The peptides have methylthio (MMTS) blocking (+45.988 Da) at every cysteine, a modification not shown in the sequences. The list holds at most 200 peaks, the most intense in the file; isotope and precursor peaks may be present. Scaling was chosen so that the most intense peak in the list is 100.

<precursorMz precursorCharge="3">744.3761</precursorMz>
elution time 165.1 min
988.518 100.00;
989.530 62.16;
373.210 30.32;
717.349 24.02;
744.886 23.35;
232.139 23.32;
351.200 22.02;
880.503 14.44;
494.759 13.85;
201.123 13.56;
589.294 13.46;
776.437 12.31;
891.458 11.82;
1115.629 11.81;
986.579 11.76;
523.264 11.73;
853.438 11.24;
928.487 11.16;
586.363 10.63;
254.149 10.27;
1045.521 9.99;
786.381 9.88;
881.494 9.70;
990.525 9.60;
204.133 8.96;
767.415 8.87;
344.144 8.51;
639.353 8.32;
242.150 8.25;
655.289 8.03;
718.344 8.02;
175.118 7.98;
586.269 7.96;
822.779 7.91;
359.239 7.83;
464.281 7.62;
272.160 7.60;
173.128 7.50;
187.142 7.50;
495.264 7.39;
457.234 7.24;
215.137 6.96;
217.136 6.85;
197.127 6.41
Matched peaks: y4 464.281, y8++ 494.759, y9 1045.521, y9++ 523.264, b9 988.518, y17-H2O++ 928.487, a2 201.123, EDV internal 344.144, y8++ iso1 495.264
Proposed peptide: DIEDVVGFIPTGWSHNFGLK 0.60
Observed mass: 2230.106 Da

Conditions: Organism: Saccharomyces cerevisiae. Proteolysis: trypsin. Recorded on Q Exactive.